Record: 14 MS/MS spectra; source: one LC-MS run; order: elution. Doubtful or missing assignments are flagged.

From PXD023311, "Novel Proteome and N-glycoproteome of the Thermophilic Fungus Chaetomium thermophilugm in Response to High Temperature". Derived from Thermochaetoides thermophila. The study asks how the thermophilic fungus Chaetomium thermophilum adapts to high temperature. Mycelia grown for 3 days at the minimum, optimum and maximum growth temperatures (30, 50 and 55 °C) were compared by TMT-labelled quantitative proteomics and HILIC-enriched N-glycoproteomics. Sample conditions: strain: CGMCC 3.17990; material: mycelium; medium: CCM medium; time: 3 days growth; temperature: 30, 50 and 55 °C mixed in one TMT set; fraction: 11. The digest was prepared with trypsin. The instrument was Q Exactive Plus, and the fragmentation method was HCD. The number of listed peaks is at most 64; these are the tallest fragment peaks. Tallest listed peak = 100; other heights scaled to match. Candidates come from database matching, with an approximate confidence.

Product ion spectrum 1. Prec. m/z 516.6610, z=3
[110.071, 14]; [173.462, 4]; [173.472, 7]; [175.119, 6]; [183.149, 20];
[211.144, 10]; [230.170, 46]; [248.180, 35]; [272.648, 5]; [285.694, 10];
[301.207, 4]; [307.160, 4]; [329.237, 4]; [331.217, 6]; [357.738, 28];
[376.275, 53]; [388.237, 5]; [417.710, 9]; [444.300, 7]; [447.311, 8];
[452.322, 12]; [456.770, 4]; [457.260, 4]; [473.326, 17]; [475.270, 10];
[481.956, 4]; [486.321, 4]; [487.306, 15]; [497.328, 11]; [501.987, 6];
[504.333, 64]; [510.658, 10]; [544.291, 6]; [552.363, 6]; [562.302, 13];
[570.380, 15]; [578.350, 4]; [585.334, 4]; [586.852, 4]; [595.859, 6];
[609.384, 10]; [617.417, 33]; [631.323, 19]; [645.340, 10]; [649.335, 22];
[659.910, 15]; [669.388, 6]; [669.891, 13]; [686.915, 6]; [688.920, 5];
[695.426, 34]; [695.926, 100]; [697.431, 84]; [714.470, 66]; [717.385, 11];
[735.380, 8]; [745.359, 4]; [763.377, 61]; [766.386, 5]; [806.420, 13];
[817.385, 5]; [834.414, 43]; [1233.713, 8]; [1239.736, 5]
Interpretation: [TMT6plex]-TNAEGLK[TMT6plex]K[TMT6plex]
Certainty: 55%
Fragment matches: {"230.170": "tag ion", "331.217": "b1", "376.275": "y1", "452.322": "y4++", "510.658": "parent-H2O+++", "552.363": "y6++", "586.852": "b7++", "609.384": "y7++", "645.340": "b4"}

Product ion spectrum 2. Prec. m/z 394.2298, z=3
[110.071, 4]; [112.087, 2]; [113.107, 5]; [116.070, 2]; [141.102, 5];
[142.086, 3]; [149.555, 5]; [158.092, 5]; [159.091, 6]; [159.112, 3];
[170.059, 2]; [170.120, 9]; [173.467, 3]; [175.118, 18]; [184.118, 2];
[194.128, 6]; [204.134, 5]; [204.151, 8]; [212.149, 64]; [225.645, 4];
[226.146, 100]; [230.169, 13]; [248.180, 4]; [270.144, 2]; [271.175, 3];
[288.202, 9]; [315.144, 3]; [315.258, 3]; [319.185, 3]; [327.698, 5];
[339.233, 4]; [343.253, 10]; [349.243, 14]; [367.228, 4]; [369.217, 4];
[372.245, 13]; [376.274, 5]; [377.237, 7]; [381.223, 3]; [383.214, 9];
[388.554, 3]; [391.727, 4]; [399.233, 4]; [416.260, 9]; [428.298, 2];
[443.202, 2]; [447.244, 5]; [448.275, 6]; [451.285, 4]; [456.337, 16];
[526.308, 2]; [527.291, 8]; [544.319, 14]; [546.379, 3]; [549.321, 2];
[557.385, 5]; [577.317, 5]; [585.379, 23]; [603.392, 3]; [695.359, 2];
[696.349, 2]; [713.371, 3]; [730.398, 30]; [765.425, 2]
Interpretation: [TMT6plex]-HAQAQLQR
Certainty: 25%
Other contenders: [TMT6plex]-HAQAQQLR [10%]
Fragment matches, taking the likeliest candidate: {"110.071": "imm(H)", "112.087": "imm(R-NH3)", "158.092": "y1-NH3", "175.118": "y1", "184.118": "b1++", "230.169": "tag ion", "319.185": "b4++", "339.233": "a1", "367.228": "b1", "383.214": "b5++", "388.554": "parent-NH3+++", "399.233": "y3-NH3", "416.260": "y3", "526.308": "y4-H2O", "527.291": "y4-NH3", "544.319": "y4", "765.425": "b5"}

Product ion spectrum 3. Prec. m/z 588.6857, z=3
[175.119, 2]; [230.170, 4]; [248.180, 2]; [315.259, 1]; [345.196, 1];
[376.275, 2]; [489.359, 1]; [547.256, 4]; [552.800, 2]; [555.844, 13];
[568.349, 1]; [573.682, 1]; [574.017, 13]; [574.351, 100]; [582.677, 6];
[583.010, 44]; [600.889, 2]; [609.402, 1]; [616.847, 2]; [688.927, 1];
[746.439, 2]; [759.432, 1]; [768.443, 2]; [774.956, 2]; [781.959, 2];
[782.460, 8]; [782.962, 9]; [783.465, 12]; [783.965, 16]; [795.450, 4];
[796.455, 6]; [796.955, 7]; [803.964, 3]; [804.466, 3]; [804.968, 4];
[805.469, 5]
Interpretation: no peptide assigned

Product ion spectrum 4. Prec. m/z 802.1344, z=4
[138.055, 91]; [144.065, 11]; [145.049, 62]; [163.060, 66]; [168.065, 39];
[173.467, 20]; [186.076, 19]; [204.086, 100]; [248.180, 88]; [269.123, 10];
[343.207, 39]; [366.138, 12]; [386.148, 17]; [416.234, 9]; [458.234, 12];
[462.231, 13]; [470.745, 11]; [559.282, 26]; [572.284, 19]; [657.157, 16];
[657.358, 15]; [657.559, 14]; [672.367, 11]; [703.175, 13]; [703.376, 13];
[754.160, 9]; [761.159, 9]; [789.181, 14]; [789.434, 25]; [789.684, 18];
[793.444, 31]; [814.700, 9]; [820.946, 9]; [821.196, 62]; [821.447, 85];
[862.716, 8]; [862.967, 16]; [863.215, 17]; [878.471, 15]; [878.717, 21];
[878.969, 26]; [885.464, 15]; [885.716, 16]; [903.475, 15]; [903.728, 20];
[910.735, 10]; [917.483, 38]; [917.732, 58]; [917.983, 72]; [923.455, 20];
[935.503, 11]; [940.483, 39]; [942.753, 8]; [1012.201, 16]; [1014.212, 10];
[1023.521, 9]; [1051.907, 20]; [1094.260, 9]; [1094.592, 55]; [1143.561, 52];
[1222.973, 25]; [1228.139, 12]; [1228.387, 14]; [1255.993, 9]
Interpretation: no confident match

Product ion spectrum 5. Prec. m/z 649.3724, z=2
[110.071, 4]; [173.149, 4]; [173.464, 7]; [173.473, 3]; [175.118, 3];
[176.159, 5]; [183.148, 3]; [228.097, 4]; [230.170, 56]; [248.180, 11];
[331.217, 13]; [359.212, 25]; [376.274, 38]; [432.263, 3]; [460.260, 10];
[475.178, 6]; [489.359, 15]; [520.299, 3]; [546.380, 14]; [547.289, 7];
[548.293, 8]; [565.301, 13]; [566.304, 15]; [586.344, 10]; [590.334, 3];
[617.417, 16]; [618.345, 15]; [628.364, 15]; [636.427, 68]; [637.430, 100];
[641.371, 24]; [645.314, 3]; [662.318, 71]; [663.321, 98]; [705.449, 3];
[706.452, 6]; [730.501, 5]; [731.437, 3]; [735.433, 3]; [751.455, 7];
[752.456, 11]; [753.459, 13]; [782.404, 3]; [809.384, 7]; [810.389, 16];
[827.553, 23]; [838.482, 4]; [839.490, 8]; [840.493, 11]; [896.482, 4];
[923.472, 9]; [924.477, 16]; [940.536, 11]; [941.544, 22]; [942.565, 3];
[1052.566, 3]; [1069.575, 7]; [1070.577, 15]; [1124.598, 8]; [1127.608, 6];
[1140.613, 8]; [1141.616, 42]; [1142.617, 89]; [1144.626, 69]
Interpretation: unknown

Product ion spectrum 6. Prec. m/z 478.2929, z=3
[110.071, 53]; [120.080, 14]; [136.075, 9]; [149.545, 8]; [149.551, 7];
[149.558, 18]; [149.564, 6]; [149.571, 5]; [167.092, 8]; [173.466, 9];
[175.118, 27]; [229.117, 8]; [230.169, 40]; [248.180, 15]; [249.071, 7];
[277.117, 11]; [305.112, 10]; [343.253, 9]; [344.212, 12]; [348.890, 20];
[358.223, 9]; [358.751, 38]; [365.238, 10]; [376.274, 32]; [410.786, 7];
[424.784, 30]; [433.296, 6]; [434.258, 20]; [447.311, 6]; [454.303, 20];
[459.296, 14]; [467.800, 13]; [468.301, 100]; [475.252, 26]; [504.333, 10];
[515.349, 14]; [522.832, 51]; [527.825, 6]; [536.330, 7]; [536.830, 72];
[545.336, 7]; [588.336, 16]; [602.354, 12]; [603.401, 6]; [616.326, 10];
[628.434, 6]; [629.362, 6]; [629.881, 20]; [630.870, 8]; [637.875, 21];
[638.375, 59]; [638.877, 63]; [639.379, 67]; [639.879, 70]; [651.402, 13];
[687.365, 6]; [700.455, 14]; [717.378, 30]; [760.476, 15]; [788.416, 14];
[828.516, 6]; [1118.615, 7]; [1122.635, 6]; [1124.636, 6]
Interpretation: [TMT6plex]-NMIEALK[TMT6plex]R
Certainty: 75%
Fragment matches: {"175.118": "y1", "230.169": "tag ion", "344.212": "b1", "358.751": "y4++", "475.252": "b2", "515.349": "y2-NH3", "536.330": "y7-H2O++", "545.336": "y7++", "588.336": "b3", "628.434": "y3-NH3", "629.881": "b7++", "717.378": "b4", "788.416": "b5", "828.516": "y5-NH3"}

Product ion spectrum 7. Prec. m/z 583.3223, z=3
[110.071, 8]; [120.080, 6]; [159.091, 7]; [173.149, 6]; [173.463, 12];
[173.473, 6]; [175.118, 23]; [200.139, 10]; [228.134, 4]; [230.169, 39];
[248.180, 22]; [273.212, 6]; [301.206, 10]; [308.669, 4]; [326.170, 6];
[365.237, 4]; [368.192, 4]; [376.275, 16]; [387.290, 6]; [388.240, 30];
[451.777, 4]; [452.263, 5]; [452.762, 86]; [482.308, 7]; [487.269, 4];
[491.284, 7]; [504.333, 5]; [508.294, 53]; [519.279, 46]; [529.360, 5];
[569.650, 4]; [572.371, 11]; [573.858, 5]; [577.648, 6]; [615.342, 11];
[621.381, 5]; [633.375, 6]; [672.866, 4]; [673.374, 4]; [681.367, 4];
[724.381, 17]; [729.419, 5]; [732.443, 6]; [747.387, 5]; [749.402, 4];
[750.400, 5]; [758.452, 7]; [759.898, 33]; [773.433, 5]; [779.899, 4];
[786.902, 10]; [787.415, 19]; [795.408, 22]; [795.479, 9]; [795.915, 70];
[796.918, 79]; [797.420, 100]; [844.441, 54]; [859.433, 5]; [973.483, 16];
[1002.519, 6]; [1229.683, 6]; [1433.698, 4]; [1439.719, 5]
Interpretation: unknown

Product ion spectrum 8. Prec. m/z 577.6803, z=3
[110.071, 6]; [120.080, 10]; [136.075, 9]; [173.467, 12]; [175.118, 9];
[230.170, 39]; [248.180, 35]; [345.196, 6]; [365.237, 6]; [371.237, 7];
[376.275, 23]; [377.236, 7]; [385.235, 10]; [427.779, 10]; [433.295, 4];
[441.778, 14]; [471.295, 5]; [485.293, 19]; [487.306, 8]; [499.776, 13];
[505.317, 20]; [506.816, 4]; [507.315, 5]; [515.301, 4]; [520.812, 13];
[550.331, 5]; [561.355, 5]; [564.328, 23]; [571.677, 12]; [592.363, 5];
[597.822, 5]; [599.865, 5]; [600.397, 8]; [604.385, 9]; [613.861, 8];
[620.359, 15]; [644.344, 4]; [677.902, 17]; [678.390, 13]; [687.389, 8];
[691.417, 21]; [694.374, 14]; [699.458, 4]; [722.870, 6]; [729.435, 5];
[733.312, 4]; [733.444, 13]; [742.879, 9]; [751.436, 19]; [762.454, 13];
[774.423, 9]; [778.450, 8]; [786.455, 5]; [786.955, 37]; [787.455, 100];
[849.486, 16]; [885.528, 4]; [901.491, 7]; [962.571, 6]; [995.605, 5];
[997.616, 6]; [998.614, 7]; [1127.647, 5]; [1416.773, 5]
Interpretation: unknown

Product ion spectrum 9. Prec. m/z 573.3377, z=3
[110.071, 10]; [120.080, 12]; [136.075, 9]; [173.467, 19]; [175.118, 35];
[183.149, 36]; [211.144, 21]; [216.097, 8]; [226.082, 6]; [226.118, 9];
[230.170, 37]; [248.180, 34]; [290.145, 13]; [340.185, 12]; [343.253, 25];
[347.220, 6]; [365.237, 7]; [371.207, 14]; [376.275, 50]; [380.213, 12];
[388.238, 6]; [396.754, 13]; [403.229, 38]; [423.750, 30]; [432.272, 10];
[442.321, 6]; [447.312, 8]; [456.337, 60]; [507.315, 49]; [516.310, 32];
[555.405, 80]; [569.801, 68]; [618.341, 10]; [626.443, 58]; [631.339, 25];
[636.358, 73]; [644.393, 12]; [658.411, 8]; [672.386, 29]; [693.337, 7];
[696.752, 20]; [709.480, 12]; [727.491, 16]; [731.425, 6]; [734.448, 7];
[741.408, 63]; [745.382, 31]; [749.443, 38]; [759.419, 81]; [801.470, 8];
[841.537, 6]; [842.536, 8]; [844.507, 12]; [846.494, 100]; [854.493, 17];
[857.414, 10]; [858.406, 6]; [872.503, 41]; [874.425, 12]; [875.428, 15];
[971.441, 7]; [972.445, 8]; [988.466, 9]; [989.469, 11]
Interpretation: [TMT6plex]-SAQGVSLPLEMK[TMT6plex]
Certainty: 90%
Mass error: +3.7 ppm
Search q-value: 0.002
Organism: Chaetomium thermophilum
Fragment matches: {"230.170": "tag ion", "340.185": "int PLE", "376.275": "y1", "388.238": "b2", "423.750": "y5++", "507.315": "y2", "618.341": "y3-H2O", "636.358": "y3", "644.393": "a5", "672.386": "b5", "731.425": "y4-H2O", "741.408": "b6-H2O", "749.443": "y4", "759.419": "b6", "844.507": "a7", "846.494": "y5", "854.493": "b7-H2O", "872.503": "b7"}
Probably co-isolated: [TMT6plex]-LIVATNENDILDR, charge 3, m/z 572.32; its peaks: y1 175.118, y2 290.145, y3 403.229, b2 456.337, y4 516.310, b3 555.405, b4 626.443, y5 631.339, b5 727.491, y6 745.382, b6 841.537, y7 874.425, y8 988.466

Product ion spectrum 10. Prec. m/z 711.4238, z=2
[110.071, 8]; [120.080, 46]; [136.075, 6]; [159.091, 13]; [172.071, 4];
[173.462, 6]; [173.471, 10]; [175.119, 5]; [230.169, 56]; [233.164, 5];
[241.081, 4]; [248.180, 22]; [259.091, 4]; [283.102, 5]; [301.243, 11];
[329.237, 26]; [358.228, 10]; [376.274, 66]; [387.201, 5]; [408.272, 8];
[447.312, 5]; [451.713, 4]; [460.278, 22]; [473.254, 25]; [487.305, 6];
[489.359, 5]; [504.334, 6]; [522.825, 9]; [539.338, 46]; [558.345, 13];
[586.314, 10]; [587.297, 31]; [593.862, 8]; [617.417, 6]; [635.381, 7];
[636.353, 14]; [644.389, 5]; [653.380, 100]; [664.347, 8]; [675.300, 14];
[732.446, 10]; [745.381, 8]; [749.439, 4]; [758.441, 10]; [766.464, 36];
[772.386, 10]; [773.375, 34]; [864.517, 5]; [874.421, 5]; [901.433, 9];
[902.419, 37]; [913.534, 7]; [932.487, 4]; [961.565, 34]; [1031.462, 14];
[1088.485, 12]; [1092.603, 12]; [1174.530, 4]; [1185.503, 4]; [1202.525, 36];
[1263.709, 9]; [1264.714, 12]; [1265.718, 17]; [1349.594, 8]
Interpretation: unassigned

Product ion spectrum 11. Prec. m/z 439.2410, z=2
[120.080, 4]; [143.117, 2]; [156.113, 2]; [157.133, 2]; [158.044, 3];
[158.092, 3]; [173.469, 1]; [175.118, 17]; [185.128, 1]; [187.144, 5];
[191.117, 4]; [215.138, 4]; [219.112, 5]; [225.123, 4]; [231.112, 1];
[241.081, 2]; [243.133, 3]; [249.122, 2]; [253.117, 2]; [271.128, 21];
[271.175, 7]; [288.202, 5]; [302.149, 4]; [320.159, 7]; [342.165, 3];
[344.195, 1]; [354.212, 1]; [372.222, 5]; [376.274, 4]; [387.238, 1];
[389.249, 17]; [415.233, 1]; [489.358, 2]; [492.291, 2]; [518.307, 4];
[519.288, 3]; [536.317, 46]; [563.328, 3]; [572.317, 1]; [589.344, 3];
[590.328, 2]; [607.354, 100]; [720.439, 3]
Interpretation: none found

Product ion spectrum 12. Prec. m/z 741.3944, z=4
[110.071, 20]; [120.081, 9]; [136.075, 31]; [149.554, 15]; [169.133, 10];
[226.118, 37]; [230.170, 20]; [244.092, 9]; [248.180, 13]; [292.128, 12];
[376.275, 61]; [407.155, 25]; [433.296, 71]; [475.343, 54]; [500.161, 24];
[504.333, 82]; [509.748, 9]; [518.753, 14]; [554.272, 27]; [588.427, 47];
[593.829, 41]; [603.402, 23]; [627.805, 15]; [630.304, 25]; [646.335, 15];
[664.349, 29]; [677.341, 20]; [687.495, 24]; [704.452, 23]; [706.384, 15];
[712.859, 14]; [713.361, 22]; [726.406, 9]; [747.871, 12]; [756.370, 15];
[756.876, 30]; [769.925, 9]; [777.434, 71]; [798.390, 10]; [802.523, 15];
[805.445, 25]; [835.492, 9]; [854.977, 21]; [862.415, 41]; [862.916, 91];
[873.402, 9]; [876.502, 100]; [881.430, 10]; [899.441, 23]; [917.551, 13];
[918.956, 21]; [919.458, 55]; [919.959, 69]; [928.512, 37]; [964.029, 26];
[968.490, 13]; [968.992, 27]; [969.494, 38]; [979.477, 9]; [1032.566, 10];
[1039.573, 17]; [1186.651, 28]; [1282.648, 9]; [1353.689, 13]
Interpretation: none found

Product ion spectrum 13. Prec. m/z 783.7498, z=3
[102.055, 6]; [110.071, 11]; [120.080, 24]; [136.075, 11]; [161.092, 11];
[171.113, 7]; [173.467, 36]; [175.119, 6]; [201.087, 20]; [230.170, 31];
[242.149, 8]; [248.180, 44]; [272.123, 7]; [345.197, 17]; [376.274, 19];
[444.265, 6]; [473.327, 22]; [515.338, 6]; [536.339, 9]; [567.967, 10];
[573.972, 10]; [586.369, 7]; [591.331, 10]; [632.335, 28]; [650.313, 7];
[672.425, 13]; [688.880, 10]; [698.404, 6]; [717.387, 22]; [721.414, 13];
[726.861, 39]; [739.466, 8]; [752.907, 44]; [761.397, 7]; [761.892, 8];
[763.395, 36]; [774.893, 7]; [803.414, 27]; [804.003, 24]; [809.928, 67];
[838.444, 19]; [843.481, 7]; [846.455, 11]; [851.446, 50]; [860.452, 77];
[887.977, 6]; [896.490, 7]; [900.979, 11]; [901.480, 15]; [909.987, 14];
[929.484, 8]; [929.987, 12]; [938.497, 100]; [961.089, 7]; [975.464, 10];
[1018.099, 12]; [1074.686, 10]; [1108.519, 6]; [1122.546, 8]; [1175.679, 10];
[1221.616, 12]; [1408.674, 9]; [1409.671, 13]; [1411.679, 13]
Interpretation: no peptide assigned

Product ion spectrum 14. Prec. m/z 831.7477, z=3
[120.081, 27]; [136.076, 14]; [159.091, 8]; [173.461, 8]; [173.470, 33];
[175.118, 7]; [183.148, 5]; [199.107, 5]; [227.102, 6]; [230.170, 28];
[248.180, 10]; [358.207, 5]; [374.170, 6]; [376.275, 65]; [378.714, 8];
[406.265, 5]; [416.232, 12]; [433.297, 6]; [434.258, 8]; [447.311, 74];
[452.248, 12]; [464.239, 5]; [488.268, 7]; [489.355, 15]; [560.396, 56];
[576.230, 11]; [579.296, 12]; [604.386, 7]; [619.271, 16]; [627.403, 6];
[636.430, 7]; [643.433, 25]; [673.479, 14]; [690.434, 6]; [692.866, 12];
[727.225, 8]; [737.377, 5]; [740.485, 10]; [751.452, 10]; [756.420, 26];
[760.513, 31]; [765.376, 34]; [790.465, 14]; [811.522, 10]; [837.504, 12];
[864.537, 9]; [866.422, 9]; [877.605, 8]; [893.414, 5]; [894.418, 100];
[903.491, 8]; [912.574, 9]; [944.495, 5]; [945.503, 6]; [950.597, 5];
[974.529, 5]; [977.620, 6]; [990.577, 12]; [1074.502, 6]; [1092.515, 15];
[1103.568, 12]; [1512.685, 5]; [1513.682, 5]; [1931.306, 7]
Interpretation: none found